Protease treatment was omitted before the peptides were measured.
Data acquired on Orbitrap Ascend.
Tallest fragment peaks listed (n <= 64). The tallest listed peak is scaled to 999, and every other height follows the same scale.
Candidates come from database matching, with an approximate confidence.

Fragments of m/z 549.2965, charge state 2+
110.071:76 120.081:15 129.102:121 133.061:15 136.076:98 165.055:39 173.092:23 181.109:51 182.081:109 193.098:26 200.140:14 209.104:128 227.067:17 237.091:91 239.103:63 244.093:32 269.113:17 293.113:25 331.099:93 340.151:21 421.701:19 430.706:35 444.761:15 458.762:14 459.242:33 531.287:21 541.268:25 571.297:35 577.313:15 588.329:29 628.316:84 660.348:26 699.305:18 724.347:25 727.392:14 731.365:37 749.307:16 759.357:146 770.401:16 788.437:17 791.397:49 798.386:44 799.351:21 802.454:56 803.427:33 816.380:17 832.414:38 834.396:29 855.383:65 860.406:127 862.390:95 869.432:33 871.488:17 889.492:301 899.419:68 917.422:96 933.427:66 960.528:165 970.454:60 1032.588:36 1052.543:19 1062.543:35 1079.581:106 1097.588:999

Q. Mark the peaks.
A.
ion	m/z
parent	1097.588
y7	889.492
y8	960.528
b2	209.104
y1	182.081
imm Y	136.076
imm H	110.071
y6	802.454
a2	181.109
y4-NH3	571.297
b7	803.427
y4	588.329
y7-H2O	871.488
b8++	458.762

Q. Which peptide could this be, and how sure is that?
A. {"HASTLHRLY": "99%"}
Probably mixed in: RGASQAGMTGY [z=2] - y2 239.103, y3 340.151, b7 628.316, b8 759.357, b9 860.406, b10 917.422